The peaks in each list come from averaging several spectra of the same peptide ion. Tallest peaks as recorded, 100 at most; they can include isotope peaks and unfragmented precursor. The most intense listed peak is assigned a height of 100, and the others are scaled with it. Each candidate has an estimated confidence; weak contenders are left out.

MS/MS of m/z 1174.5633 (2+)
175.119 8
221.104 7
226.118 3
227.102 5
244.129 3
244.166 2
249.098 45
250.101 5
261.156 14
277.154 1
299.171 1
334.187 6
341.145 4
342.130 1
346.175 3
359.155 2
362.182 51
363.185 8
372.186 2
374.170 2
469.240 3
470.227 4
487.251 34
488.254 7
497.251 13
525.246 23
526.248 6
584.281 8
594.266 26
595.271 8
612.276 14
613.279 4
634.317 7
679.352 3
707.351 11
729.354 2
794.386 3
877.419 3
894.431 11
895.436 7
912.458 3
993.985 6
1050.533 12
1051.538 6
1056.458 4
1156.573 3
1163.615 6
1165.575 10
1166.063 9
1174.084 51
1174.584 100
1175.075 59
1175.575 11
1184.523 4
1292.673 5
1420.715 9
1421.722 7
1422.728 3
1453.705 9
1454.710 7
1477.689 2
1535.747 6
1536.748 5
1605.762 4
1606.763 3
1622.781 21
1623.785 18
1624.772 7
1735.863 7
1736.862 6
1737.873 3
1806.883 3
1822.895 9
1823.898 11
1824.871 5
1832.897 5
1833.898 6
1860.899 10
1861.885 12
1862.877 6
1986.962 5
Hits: {"Q[-17.0265]HLYSISDEQ[+0.9840]LRPYFPENK": "90%", "Q[-17.0265]HLYSISDEQLR[+0.9840]PYFPENK": "10%"}
Too few site-determining ions to place the modification firmly.
Matched intensity: 50%; Source protein: Oligopeptidase A (prlC, P27298)
Fragment ions (top candidate):
a2: 221.104
int. PE: 227.102
y2-NH3: 244.129
b2: 249.098
b2 13C: 250.101
y2: 261.156
int. LY: 277.154
a3: 334.187
int. PEN: 341.145
b3: 362.182
b3 13C: 363.185
y3-H2O: 372.186
int. FPE: 374.170
y4-H2O: 469.240
y4-NH3: 470.227
y4: 487.251
y4 13C: 488.254
a4: 497.251
b4: 525.246
b4 13C: 526.248
a5: 584.281
b5-H2O: 594.266
b5-H2O 13C: 595.271
b5: 612.276
b5 13C: 613.279
y5: 634.317
b6-H2O: 707.351
b7-H2O: 794.386
y7-NH3: 877.419
y7: 894.431
y7 13C: 895.436
y15^2: 912.458
y16^2: 993.985
y8: 1050.533
y8 13C: 1051.538
b9: 1056.458
y9: 1163.615
precursor-H2O^2: 1165.575
precursor-H2O^2 13C: 1166.063
y10: 1292.673
y13-H2O: 1605.762
y13-H2O 13C: 1606.763
y15-NH3: 1806.883
y16: 1986.962

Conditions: The sample was sourced from Escherichia coli. How were the ions fragmented? By HCD.